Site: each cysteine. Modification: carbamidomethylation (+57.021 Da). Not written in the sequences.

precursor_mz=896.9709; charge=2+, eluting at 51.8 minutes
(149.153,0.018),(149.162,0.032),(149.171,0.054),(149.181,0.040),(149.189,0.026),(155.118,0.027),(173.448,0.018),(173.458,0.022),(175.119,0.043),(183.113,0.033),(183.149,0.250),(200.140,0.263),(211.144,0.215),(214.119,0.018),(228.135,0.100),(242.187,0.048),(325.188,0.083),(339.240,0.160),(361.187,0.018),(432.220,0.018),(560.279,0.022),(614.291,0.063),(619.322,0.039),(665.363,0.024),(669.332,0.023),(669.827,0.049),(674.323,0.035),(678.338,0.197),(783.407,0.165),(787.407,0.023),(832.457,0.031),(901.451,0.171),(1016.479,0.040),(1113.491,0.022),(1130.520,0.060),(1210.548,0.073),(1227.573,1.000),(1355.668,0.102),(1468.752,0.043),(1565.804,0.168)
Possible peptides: {"NIPIKPNDNINQQER": "99%"}
PTMs: none | Chemical formula: C75H125N25O26 | Calculated monoisotopic mass: 1791.9228 Da | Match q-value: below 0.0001 | Source protein: Uncharacterized protein (HMPREF0397_1129, D5RD44) | Protein positions: 118-132 | Protein's organism: Fusobacterium nucleatum | Observed mass: 1791.927 Da | Order taken from the database: N1-I2, Q13-E14
Labelled peaks: y(10) = 1227.573, a(2) = 200.140, int(IP-CO) = 183.149, int(IP) = 211.144, y(11)²⁺ = 678.338, y(7) = 901.451, y(13) = 1565.804, y(13)²⁺ = 783.407, int(PIK) = 339.240, y(11) = 1355.668, b(2) = 228.135, b(3) = 325.188, y(10)-NH3 = 1210.548, y(10)²⁺ = 614.291, y(9) = 1130.520, y(11)-NH3²⁺ = 669.827, int(IK) = 242.187, y(1) = 175.119, y(12) = 1468.752, y(8) = 1016.479, y(5) = 674.323, int(PIKPND) = 665.363, y(6) = 787.407, y(11)-H2O²⁺ = 669.332, y(4) = 560.279, y(9)-NH3 = 1113.491, y(3) = 432.220

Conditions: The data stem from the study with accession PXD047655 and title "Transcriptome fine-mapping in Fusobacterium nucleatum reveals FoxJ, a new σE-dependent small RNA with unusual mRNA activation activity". The sample was sourced from Fusobacterium nucleatum subsp. nucleatum ATCC 23726. Experimental condition: strain: ATCC 23726; material: cells; genome: NZ_CP028109.1. The enzyme used for digestion was trypsin. Peptides were fragmented with HCD and the spectra were recorded on Orbitrap Fusion.